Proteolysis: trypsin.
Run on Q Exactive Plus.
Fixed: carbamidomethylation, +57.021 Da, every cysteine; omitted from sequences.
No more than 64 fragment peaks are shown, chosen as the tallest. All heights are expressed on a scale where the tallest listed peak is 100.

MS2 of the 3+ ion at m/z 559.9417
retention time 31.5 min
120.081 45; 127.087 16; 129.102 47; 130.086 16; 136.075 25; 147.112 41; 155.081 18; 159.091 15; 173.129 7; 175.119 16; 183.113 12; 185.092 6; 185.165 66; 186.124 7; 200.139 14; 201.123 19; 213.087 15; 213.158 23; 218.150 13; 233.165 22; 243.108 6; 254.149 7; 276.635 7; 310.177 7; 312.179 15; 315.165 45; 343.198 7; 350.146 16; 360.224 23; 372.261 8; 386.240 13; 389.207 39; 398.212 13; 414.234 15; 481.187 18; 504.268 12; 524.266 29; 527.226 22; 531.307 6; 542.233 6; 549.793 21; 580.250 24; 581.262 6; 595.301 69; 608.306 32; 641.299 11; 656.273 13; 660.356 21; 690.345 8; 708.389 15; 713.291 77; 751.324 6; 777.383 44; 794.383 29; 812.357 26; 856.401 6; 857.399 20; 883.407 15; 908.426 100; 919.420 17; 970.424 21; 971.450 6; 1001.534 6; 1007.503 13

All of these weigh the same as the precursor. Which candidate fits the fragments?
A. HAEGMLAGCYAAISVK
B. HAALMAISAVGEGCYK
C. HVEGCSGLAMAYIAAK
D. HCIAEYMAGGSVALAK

Answer B: HAALMAISAVGEGCYK.

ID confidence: 0.99
Marked peaks: y1-18 129.102 | y1-17 130.086 | immonium Y 136.075 | y1 147.112 | y2 310.177 | int SAVG 315.165 | int AISA 343.198 | b8-18^2 389.207 | b8^2 398.212 | b5 524.266 | y4 527.226 | b6 595.301 | y5 656.273 | b7 708.389 | y6 713.291 | y7 812.357 | y8 883.407 | y9 970.424
Probably mixed in: LVNWSCTLK, charge 2, m/z 560.80; its peaks: b2 213.158 | y5 608.306 | y6 794.383 | y7 908.426 | y8 1007.503